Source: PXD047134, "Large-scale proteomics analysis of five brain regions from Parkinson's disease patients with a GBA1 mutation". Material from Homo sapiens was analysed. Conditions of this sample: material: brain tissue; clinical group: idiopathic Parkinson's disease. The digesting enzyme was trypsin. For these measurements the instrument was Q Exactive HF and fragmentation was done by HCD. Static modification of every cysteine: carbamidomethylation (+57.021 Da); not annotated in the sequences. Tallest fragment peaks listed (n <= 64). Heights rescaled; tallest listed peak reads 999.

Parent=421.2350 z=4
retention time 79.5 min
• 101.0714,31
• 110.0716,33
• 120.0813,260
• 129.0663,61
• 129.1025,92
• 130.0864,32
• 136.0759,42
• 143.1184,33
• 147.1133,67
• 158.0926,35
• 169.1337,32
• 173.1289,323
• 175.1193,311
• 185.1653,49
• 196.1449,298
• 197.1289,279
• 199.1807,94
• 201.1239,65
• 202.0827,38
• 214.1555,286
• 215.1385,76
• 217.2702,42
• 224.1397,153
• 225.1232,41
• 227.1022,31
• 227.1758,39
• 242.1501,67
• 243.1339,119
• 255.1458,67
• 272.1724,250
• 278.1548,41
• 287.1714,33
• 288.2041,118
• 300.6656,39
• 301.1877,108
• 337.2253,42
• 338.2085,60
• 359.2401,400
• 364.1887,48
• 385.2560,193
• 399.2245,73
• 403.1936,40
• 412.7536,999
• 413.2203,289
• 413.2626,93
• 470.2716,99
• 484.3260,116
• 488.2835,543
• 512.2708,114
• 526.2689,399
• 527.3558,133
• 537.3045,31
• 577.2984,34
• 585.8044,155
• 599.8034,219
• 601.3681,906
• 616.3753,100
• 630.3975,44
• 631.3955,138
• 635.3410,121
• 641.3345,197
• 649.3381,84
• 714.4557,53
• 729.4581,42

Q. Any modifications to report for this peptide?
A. No reportable modification.

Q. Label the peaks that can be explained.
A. 175.1193: y1 +R | 272.1724: y2 +P | 385.2560: y3 +L | 484.3260: y4 +V | 631.3955: y5 +F | 300.6656: b5 2+ | 413.2203: b7 2+ +PQ | 526.2689: b9 2+ +PE | 599.8034: b10 2+ +F | 649.3381: b11 2+ +V | 158.0926: y1-NH3 | 255.1458: y2-NH3 | 101.0714: imm Q | 120.0813: imm F

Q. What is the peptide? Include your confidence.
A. RESARPQPEFVLPR
Confidence: 0.99
Other candidates: -

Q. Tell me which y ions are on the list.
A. y1, y2, y3, y4 and y5.

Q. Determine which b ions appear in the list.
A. b5, b7, b9, b10 and b11.

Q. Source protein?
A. Caytaxin (ATCAY, Q86WG3), residues 332 to 345.